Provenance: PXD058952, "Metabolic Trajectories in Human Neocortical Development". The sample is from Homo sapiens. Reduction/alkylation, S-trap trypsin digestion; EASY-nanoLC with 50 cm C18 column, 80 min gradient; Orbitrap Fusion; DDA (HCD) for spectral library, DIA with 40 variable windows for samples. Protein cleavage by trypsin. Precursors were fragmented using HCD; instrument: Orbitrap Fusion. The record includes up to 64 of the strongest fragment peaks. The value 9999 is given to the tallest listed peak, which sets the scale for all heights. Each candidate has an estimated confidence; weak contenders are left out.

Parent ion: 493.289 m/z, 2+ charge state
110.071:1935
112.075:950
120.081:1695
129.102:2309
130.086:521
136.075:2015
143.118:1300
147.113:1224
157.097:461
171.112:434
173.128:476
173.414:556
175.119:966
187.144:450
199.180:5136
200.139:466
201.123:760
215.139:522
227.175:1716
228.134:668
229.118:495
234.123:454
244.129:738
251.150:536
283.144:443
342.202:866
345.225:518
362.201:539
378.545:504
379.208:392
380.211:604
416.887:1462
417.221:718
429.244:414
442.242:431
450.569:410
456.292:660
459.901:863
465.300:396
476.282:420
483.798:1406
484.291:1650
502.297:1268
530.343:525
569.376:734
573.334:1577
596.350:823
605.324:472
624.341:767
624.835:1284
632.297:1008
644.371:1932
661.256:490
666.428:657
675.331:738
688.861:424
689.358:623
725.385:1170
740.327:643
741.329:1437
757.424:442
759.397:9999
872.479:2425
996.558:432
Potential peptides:
  ILDAAGANLK - 99%
Molecular formula: C43H76N12O14
Calculated mass: 984.5604 Da
Bond coverage: 6 of 9
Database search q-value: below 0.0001
Species: Homo sapiens
Observed mass: 984.563 Da
Peak annotations: 147.113 is y1; 502.297 is y5; 573.334 is y6; 644.371 is y7; 759.397 is y8; 872.479 is y9; 227.175 is b2; 342.202 is b3; 129.102 is y1-H2O; 130.086 is y1-NH3; 199.180 is a2; 200.139 is internal NL-CO; 201.123 is internal LD-CO; 228.134 is internal NL; 229.118 is internal LD